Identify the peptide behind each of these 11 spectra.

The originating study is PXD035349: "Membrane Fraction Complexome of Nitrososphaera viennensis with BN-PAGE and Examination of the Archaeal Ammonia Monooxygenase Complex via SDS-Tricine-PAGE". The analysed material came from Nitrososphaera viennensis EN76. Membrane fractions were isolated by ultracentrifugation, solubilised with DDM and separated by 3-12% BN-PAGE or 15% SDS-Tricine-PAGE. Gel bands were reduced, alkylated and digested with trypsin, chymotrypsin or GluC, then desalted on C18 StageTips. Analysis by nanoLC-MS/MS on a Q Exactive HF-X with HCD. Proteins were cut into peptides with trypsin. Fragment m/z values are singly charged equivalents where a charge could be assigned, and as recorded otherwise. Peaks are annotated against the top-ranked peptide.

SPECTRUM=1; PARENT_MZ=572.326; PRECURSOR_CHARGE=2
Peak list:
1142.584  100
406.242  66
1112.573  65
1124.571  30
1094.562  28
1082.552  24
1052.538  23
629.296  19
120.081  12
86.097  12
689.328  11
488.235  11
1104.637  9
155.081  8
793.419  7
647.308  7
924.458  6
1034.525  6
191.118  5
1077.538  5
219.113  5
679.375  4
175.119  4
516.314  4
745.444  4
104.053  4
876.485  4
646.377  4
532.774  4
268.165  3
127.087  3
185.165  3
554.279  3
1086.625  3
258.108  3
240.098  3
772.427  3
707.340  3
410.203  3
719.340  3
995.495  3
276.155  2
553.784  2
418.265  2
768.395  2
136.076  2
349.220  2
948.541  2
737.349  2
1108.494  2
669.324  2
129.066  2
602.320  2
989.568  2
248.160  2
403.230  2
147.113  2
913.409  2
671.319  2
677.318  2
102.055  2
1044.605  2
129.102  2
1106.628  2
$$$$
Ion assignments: {"147.113": "y1 +K", "248.160": "y2 +T", "418.265": "y4 +GI", "646.377": "y6 +ID", "745.444": "y7 +V", "876.485": "y8 +M", "989.568": "y9 +L", "1086.625": "y10 +P", "155.081": "b2 +GP", "268.165": "b3 +L", "129.102": "y1-H2O", "127.087": "a2", "86.097": "immonium L/I", "104.053": "immonium M"}
Best match: GPLMVIDGITK (probable)
Elemental formula: C51H90N12O15S
Bond coverage: 8 of 10
Neutral mass: 1142.637 Da

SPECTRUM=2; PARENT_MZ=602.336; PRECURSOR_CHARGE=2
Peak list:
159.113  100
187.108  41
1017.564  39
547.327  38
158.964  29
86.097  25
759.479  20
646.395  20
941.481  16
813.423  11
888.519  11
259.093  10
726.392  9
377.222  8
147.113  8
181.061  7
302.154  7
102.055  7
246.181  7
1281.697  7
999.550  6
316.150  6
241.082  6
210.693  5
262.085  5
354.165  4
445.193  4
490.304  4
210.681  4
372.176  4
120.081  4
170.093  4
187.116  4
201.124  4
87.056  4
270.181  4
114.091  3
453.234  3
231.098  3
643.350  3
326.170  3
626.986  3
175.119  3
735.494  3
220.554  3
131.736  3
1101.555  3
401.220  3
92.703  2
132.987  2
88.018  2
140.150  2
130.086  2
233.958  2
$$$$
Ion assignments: {"147.113": "y1 +K", "246.181": "y2 +V", "377.222": "y3 +M", "490.304": "y4 +L", "547.327": "y5 +G", "646.395": "y6 +V", "759.479": "y7 +L", "888.519": "y8 +E", "1017.564": "y9 +E", "187.108": "b2 +SV", "316.150": "b3 +E", "445.193": "b4 +E", "130.086": "y1-NH3", "999.550": "y9-H2O", "159.113": "a2", "231.098": "internal EE-CO", "241.082": "internal EE-H2O", "259.093": "internal EE", "270.181": "internal LVG", "302.154": "internal GLM", "354.165": "internal EEL-H2O", "372.176": "internal EEL", "401.220": "internal VGLM", "86.097": "immonium L/I", "102.055": "immonium E"}
Best match: SVEELVGLMVK (confident)
Elemental formula: C53H94N12O17S
Bond coverage: 9 of 10
Neutral mass: 1202.657 Da

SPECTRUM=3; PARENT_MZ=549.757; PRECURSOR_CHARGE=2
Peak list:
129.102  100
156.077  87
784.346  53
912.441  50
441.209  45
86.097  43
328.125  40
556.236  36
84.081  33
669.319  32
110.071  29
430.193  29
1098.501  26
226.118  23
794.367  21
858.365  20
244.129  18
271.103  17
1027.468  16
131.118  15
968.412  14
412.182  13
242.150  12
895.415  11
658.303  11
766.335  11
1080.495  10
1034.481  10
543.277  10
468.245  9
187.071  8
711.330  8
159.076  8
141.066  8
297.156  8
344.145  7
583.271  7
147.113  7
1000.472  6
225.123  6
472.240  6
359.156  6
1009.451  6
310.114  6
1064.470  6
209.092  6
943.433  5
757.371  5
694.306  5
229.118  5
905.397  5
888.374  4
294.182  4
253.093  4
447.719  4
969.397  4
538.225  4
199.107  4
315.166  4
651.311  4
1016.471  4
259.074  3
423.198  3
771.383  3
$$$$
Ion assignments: {"156.077": "y1 +H", "271.103": "y2 +D", "328.125": "y3 +G", "441.209": "y4 +I", "556.236": "y5 +D", "669.319": "y6 +I", "784.346": "y7 +D", "912.441": "y8 +K", "1027.468": "y9 +D", "187.071": "b2 +AD", "315.166": "b3 +K", "430.193": "b4 +D", "543.277": "b5 +I", "658.303": "b6 +D", "771.383": "b7 +I", "943.433": "b9 +GD", "253.093": "y2-H2O", "310.114": "y3-H2O", "423.198": "y4-H2O", "538.225": "y5-H2O", "651.311": "y6-H2O", "766.335": "y7-H2O", "895.415": "y8-NH3", "447.719": "y8-H2O 2+", "1009.451": "y9-H2O", "297.156": "b3-H2O", "412.182": "b4-H2O", "159.076": "a2", "1098.501": "p", "229.118": "internal DI", "244.129": "internal DK", "344.145": "internal DID", "359.156": "internal DKD", "472.240": "internal DKDI", "84.081": "immonium K-NH3", "86.097": "immonium L/I", "110.071": "immonium H"}
Best match: ADKDIDIGDH (confident)
Elemental formula: C45H71N13O19
Bond coverage: 9 of 9
Neutral mass: 1097.499 Da

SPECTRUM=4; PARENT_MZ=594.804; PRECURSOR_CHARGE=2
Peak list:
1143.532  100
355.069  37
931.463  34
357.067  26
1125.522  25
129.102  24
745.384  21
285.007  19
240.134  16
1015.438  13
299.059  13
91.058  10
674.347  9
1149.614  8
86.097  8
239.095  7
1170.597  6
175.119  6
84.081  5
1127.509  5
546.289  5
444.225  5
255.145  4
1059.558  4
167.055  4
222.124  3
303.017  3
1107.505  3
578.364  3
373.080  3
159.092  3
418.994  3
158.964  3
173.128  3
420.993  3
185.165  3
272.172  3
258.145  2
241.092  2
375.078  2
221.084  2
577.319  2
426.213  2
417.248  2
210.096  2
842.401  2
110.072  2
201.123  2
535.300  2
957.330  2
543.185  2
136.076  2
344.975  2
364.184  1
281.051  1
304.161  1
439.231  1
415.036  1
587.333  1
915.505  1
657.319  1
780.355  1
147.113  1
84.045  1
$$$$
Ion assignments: {"175.119": "y1 +R", "304.161": "y2 +E", "417.248": "y3 +L", "546.289": "y4 +E", "674.347": "y5 +Q", "745.384": "y6 +A", "931.463": "y7 +W", "1059.558": "y8 +K", "258.145": "b2 +EK", "444.225": "b3 +W", "657.319": "y5-NH3", "240.134": "b2-H2O", "426.213": "b3-H2O", "84.045": "immonium E-H2O", "84.081": "immonium K-NH3", "86.097": "immonium L/I", "159.092": "immonium W"}
Best match: EKWAQELER (confident)
Elemental formula: C52H81N15O17
Bond coverage: 8 of 8
Neutral mass: 1187.593 Da

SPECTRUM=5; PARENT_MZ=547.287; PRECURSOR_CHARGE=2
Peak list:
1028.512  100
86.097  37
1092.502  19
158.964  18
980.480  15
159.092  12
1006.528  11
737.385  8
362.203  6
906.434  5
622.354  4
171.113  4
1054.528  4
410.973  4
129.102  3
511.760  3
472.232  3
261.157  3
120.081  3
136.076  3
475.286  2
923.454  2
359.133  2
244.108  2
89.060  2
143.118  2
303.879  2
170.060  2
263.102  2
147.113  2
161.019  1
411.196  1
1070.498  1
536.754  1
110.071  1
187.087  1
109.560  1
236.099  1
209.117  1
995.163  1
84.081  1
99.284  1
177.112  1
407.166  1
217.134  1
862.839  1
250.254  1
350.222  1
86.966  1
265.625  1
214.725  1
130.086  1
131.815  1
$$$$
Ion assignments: {"147.113": "y1 +K", "261.157": "y2 +N", "362.203": "y3 +T", "475.286": "y4 +L", "622.354": "y5 +F", "737.385": "y6 +D", "923.454": "y7 +W", "980.480": "y8 +G", "171.113": "b2 +IG", "129.102": "y1-H2O", "130.086": "y1-NH3", "906.434": "y7-NH3", "143.118": "a2", "359.133": "internal GWD", "84.081": "immonium K-NH3", "86.097": "immonium L/I", "120.081": "immonium F", "159.092": "immonium W"}
Best match: IGWDFLTNK (confident)
Elemental formula: C52H76N12O14
Bond coverage: 8 of 8
Neutral mass: 1092.559 Da

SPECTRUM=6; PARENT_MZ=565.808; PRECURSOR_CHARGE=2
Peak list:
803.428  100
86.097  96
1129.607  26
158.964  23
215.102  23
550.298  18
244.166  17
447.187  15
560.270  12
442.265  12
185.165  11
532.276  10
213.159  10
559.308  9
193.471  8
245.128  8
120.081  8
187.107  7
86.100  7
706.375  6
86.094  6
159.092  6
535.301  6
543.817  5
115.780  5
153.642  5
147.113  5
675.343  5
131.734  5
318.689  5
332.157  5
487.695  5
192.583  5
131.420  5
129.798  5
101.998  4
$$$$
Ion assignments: {"147.113": "y1 +K", "244.166": "y2 +P", "559.308": "y5 +SDL", "706.375": "y6 +F", "803.428": "y7 +P", "215.102": "b2 +VD", "187.107": "a2", "245.128": "internal PF", "447.187": "internal PFSD", "560.270": "internal PFSDL", "86.097": "immonium L/I", "120.081": "immonium F"}
Best match: VDIPFSDLPK (confident)
Elemental formula: C53H83N11O16
Bond coverage: 6 of 9
Neutral mass: 1129.601 Da

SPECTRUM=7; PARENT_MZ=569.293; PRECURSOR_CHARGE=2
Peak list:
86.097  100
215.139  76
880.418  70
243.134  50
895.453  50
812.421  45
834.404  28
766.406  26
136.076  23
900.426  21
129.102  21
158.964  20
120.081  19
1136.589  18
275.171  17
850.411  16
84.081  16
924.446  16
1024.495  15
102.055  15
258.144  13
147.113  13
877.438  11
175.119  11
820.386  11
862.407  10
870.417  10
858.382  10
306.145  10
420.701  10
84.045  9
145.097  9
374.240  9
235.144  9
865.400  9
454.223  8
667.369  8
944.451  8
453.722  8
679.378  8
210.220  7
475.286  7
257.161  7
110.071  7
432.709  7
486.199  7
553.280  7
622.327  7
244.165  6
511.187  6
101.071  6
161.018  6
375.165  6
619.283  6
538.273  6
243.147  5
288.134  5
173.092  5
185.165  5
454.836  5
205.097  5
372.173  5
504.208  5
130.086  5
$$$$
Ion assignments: {"147.113": "y1 +K", "275.171": "y2 +Q", "374.240": "y3 +V", "475.286": "y4 +T", "679.378": "y6 +GF", "766.406": "y7 +S", "895.453": "y8 +E", "1024.495": "y9 +E", "243.134": "b2 +LE", "372.173": "b3 +E", "129.102": "y1-H2O", "130.086": "y1-NH3", "257.161": "y2-H2O", "258.144": "y2-NH3", "877.438": "y8-H2O", "215.139": "a2", "205.097": "internal GF", "288.134": "internal GFT-H2O", "306.145": "internal GFT", "84.045": "immonium E-H2O", "84.081": "immonium K-NH3", "86.097": "immonium L/I", "101.071": "immonium Q", "102.055": "immonium E", "120.081": "immonium F"}
Best match: LEESGFTVQK (confident)
Elemental formula: C50H80N12O18
Bond coverage: 8 of 9
Neutral mass: 1136.571 Da

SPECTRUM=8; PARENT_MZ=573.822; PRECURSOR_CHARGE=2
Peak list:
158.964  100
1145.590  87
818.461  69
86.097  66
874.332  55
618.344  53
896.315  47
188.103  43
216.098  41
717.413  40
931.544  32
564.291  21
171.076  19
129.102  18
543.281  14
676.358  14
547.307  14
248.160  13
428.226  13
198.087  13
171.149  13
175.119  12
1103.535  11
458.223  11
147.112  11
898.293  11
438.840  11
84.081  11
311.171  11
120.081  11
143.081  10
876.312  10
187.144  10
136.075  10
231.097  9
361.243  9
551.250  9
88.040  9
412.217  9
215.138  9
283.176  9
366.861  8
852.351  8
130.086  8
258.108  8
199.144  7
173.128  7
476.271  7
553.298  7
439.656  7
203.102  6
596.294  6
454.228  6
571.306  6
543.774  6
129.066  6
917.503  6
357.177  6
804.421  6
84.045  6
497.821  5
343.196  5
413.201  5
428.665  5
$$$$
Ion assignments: {"147.112": "y1 +K", "248.160": "y2 +T", "361.243": "y3 +I", "476.271": "y4 +D", "547.307": "y5 +A", "618.344": "y6 +A", "717.413": "y7 +V", "818.461": "y8 +T", "931.544": "y9 +L", "216.098": "b2 +NT", "129.102": "y1-H2O", "130.086": "y1-NH3", "198.087": "b2-H2O", "311.171": "b3-H2O", "412.217": "b4-H2O", "413.201": "b4-NH3", "188.103": "a2", "258.108": "internal AAD", "343.196": "internal TVAA", "357.177": "internal VAAD", "84.081": "immonium K-NH3", "86.097": "immonium L/I", "88.040": "immonium D"}
Best match: NTLTVAADITK (confident)
Elemental formula: C49H87N13O18
Bond coverage: 9 of 10
Neutral mass: 1145.629 Da

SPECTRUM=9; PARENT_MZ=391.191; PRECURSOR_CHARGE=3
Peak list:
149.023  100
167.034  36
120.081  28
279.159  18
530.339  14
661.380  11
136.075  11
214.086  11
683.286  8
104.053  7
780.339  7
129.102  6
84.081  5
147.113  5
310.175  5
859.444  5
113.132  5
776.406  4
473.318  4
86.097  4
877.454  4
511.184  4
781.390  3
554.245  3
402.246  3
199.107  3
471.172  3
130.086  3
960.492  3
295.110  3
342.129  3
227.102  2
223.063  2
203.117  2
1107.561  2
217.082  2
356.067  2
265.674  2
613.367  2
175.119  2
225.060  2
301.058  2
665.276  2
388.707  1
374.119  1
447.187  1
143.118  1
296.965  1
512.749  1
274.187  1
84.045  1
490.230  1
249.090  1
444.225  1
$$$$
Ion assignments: {"147.113": "y1 +K", "473.318": "y4 +GLR", "530.339": "y5 +G", "265.674": "y5 2+", "661.380": "y6 +M", "776.406": "y7 +D", "388.707": "y7 2+", "877.454": "y8 +T", "512.749": "y9 2+ +M[Oxidation]", "295.110": "b2 +FM[Oxidation]", "511.184": "b4 +TD", "129.102": "y1-H2O", "130.086": "y1-NH3", "859.444": "y8-H2O", "960.492": "y9-CH4SO", "447.187": "b4-CH4SO", "84.081": "immonium K-NH3", "86.097": "immonium L/I", "104.053": "immonium M", "120.081": "immonium F"}
Best match: FM[Oxidation]TDMGGLRK (confident)
Elemental formula: C49H82N14O15S2
Bond coverage: 7 of 9
Neutral mass: 1170.551 Da

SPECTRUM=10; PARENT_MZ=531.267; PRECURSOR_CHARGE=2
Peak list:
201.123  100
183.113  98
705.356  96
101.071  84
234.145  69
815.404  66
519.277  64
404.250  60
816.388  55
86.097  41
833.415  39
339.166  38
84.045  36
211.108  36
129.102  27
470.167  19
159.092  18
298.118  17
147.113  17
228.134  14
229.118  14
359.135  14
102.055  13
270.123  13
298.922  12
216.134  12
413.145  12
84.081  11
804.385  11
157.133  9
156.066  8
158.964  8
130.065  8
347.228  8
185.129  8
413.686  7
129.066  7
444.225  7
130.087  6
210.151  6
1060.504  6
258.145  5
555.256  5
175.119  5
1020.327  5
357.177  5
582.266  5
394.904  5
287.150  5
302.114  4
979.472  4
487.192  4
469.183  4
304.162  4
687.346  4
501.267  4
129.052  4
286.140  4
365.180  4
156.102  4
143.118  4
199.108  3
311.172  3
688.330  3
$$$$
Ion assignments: {"147.113": "y1 +K", "234.145": "y2 +S", "347.228": "y3 +I", "404.250": "y4 +G", "519.277": "y5 +D", "705.356": "y6 +W", "833.415": "y7 +Q", "229.118": "b2 +EV", "357.177": "b3 +Q", "129.102": "y1-H2O", "130.087": "y1-NH3", "216.134": "y2-H2O", "501.267": "y5-H2O", "687.346": "y6-H2O", "688.330": "y6-NH3", "815.404": "y7-H2O", "816.388": "y7-NH3", "211.108": "b2-H2O", "339.166": "b3-H2O", "102.055": "a1", "201.123": "a2", "228.134": "internal VQ", "258.145": "internal GIS", "286.140": "internal DGI", "302.114": "internal WD", "359.135": "internal WDG", "487.192": "internal QWDG", "84.045": "immonium E-H2O", "84.081": "immonium K-NH3", "86.097": "immonium L/I", "101.071": "immonium Q", "159.092": "immonium W"}
Best match: EVQWDGISK (confident)
Elemental formula: C47H72N12O16
Bond coverage: 7 of 8
Neutral mass: 1060.519 Da

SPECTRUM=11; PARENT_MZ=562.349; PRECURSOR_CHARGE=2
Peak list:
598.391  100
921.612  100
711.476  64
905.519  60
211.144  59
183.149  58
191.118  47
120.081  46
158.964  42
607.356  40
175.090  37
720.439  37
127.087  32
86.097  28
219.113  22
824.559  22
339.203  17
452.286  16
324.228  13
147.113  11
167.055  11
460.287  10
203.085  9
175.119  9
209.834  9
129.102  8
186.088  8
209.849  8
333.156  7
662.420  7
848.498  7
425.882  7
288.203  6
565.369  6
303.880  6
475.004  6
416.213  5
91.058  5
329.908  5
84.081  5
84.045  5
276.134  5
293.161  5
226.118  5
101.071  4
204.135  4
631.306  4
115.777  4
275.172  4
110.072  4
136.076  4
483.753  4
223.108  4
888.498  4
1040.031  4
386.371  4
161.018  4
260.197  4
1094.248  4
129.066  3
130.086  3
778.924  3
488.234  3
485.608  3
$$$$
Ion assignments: {"147.113": "y1 +K", "260.197": "y2 +L", "598.391": "y5 +PQL", "711.476": "y6 +I", "824.559": "y7 +I", "921.612": "y8 +P", "203.085": "b2 +AM", "129.102": "y1-H2O", "130.086": "y1-NH3", "175.090": "a2", "324.228": "internal PII", "339.203": "internal IPQ", "452.286": "internal IIPQ", "662.420": "internal PIIPQL", "84.045": "immonium Q-NH3", "84.081": "immonium K-NH3", "86.097": "immonium L/I", "101.071": "immonium Q"}
Best match: AMPIIPQLLK (confident)
Elemental formula: C53H94N12O12S
Bond coverage: 6 of 9
Neutral mass: 1122.683 Da